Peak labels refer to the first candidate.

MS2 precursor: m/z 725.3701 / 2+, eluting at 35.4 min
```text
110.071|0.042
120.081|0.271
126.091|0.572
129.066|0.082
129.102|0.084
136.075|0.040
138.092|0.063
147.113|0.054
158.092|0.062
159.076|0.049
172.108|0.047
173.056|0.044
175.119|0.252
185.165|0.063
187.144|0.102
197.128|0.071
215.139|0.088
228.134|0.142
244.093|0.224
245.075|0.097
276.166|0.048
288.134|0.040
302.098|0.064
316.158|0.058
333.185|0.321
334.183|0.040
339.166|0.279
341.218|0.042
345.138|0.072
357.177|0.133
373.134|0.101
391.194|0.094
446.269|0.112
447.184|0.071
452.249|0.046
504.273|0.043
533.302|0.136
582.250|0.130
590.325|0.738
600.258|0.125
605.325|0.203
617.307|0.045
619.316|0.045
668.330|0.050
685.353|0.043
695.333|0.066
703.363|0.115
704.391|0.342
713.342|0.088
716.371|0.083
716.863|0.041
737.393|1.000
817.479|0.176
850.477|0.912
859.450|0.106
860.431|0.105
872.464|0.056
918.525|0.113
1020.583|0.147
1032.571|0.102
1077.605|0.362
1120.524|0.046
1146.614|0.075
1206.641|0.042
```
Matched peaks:
ion	m/z
y1	175.119
y2	276.166
y3	333.185
y4	446.269
y5	533.302
y6	590.325
y7	737.393
y8	850.477
y9	1020.583
y10	1077.605
y11	1206.641
b2	129.066
b3	244.093
b4	373.134
b6	600.258
b7	713.342
b7^2	357.177
y1-NH3	158.092
y3-NH3	316.158
b6-H2O	582.250
b7-H2O	695.333
a4	345.138
a7	685.353
p-H2O^2	716.371
p-NH3^2	716.863
internal GT	159.076
internal GD	173.056
internal GK(+42.01)	228.134
internal DE	245.075
internal GDE	302.098
internal GK(+42.01)L	341.218
imm. F	120.081
imm. K(ac)-NH3	126.091
Suggested sequence: AGDEGK(+42.01)LFGSIGTR (prob. 0.90)
Elemental formula: C62H100N18O22 | Precursor mass error: -0.2 ppm | Cleavages seen: 12 of 13 | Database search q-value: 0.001 | Precursor neutral mass: 1448.726 Da | Order not fixed by the main ion series: A1-G2

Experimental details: The sample: method: data-dependent acquisition. The peptides result from digestion with trypsin. The peptide ions were fragmented by HCD.